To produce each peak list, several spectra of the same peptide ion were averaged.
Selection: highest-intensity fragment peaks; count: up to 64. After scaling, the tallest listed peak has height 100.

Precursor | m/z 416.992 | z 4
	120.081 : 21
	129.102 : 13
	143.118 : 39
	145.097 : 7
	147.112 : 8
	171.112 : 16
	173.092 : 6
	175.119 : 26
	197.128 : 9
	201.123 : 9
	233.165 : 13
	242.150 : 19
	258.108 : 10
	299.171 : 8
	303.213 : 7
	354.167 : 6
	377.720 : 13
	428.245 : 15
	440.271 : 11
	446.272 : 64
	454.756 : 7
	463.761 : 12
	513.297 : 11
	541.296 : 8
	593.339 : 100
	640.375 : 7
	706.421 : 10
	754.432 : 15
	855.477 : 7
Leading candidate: GLQELVVATGGSLHRK, 0.99
PTMs: none | Molecular formula: C72H125N23O22 | Matched intensity: 40% | Species: Escherichia coli
Fragment matches: {"129.10": "y1-H2O", "143.12": "a2", "147.11": "y1", "171.11": "b2", "299.17": "b3", "303.21": "y2", "377.72": "y7(2+)", "428.25": "y8(2+)", "440.27": "y3", "454.76": "y9-H2O(2+)", "463.76": "y9(2+)", "513.30": "y10(2+)", "541.30": "b5", "640.38": "b6", "754.43": "y7", "855.48": "y8"}

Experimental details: The biological source of the sample is Escherichia coli. Peptide fragmentation: HCD.